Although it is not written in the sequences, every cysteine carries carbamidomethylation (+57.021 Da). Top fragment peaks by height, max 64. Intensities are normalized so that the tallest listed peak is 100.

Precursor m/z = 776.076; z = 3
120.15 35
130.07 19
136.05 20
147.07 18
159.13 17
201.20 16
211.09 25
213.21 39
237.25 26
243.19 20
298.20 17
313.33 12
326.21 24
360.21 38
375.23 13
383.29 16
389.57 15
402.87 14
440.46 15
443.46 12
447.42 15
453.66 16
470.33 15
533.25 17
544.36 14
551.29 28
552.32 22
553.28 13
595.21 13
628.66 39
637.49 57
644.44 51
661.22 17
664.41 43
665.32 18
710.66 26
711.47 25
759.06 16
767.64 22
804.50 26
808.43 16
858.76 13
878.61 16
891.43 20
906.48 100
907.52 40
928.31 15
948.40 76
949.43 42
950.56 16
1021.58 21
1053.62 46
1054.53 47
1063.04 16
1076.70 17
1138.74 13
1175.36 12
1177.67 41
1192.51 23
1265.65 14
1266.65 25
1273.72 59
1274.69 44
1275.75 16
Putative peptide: VHVSQILEFPDIGSCPTSVLK (0.99)
Modifications: only the fixed ones | Molecular formula: C104H168N26O32S | Share of listed intensity explained: 48% | Bond coverage: 11 of 20 | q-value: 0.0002 | From protein: Protein RRP5 homolog (pdcd11, A0A8M1NCQ8) | Species: Danio rerio | Measured neutral mass: 2325.206 Da
Peak identities:
mz,ion
120.15,Imm-F
147.07,y1
237.25,b2
243.19,y2-NH3
402.87,y7(2+)
533.25,b5-H2O
551.29,b5
637.49,y12(2+)
644.44,y6
664.41,b6
665.32,b6 M+1
804.50,y7
891.43,y8
906.48,b8
907.52,b8 M+1
948.40,y9
949.43,y9 M+1
1053.62,b9
1265.65,b11
1273.72,y12
1274.69,y12 M+1

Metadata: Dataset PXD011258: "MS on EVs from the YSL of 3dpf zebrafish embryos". Origin (species): Danio rerio. Sample conditions: material: extracellular vesicles. The digest was prepared with trypsin. Note that the data were acquired on LTQ Orbitrap with HCD fragmentation. Expect fragment mass errors of up to 0.5 m/z.